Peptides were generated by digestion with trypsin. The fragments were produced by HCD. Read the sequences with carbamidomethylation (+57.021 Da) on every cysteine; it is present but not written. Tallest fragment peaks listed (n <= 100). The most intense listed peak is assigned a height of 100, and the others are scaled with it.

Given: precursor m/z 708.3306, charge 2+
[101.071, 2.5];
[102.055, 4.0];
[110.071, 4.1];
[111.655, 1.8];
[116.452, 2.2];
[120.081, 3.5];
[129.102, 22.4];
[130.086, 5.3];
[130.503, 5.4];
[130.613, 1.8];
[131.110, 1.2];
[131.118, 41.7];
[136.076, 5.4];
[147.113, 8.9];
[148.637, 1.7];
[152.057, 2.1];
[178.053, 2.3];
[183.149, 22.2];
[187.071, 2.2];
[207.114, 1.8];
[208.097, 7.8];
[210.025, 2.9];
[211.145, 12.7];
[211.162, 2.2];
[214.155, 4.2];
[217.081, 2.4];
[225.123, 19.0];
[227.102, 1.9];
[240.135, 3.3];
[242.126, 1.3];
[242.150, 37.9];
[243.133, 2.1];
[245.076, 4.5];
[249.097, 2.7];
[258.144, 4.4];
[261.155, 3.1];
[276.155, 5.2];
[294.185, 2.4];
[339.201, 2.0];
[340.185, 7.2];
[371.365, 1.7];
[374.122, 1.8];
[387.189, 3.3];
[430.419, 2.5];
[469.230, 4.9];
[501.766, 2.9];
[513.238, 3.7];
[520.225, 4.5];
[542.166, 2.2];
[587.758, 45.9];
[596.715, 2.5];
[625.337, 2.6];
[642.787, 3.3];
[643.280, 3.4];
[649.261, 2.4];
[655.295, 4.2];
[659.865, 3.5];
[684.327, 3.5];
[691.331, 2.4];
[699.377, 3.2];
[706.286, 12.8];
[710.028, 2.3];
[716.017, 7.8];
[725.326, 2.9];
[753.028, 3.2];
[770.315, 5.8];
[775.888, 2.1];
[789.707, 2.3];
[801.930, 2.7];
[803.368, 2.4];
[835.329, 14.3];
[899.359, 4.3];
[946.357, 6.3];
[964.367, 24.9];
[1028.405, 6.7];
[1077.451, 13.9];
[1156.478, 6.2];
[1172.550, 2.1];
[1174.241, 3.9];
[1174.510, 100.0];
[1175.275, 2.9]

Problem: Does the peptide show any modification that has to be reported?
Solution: No, none.

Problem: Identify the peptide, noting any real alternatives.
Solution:
- LQPLEEGEDEEK, 0.99

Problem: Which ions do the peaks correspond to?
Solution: imm. Q (101.071); imm. E (102.055); y_1-H2O (129.102); y_1-NH3 (130.086); y_1 (147.113); int(PL-CO) (183.149); int(EG) (187.071); int(PL) (211.145); a_2 (214.155); int(ED-CO) (217.081); b_2-NH3 (225.123); b_2 (242.150); int(LE) (243.133); int(ED) (245.076); y_2-H2O (258.144); y_2 (276.155); b_3 (339.201); int(PLE) (340.185); int(EDE) (374.122); y_3-H2O (387.189); int(PLEE) (469.230); y_4 (520.225); y_10++ (587.758); y_11-H2O++ (642.787); y_11-NH3++ (643.280); y_5 (649.261); int(PLEEGE) (655.295); y_6 (706.286); y_7 (835.329); y_8-H2O (946.357); y_8 (964.367); y_9 (1077.451); y_10 (1174.510)

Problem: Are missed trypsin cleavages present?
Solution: None present.